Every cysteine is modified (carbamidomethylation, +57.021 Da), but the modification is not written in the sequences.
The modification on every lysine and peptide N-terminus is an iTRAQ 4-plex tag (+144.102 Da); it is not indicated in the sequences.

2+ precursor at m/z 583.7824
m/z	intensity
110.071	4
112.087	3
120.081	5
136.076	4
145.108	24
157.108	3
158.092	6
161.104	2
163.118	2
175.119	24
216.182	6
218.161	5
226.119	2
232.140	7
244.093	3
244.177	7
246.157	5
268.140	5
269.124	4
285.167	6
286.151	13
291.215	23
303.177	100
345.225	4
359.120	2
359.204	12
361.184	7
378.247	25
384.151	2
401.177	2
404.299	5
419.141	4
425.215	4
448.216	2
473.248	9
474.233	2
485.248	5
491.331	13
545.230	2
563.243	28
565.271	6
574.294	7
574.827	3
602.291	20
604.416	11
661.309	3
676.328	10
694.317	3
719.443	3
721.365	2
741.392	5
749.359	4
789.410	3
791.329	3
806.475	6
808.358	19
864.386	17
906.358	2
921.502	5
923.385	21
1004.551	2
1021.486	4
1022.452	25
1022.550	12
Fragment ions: 175.119 = y1 +R, 303.177 = y2 +Q, 565.271 = y4 +FD, 694.317 = y5 +E, 808.358 = y6 +N, 923.385 = y7 +D, 244.177 = b1 +V, 359.204 = b2 +D, 473.248 = b3 +N, 602.291 = b4 +E, 749.359 = b5 +F, 864.386 = b6 +D, 157.108 = y1-H2O, 158.092 = y1-NH3, 285.167 = y2-H2O, 286.151 = y2-NH3, 401.177 = y3-NH3, 791.329 = y6-NH3, 906.358 = y7-NH3, 216.182 = a1, 574.294 = a4, 721.365 = a5, 244.093 = int NE, 359.120 = int DNE, 112.087 = R-NH3 immonium, 120.081 = F immonium, 145.108 = tag ion
Likeliest peptide: VDNEFDQR (very high)
Formula: C46[13C]3H75N14[15N]O18; Monoisotopic mass: 1165.5486 Da; Precursor error: +1.5 ppm; Intensity explained: 56%; Bond coverage: 7 of 7; From protein: Cytoplasmic dynein 1 heavy chain 1 (Dync1h1, Q9JHU4); Protein positions: 4254-4261; Species: Mus musculus; Measured neutral mass: 1165.550 Da; Residues the ladder does not order: none

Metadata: The origin of the sample is Mus musculus. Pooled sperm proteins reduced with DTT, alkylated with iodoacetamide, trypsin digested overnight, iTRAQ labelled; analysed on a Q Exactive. Recorded for this sample: material: sperm; itraq mix: Cmtm4 knockout and wild type. Peptides were produced with trypsin as the protease. MS/MS acquired on Q Exactive.